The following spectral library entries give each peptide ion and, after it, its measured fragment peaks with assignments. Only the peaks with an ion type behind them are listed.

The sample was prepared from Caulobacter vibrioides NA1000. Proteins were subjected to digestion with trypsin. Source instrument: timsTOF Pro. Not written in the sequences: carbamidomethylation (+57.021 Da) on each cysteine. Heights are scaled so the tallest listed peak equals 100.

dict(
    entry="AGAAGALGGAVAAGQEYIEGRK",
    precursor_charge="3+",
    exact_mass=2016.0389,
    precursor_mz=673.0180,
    m_z=[271.143,285.157,328.163,360.232,371.201,399.205,489.277,512.279,608.311,611.318,660.846,753.391,845.447,865.459,867.454,894.468,909.474,1079.539,1150.582,1505.765,1618.849,1746.909],
    ab=[8,6,5,7,10,15,11,25,5,7,6,35,14,9,5,10,28,5,6,68,74,100],
    ann=["b4","int GGAV","b5","y3","a6","b6","y4","b7","b9-H2O","y11++","y12++","y15++","y17++","y18-NH3++","b12","y7","y19++","y9","y10","y15","y16","y18"]
)
Confidence: very high, 99%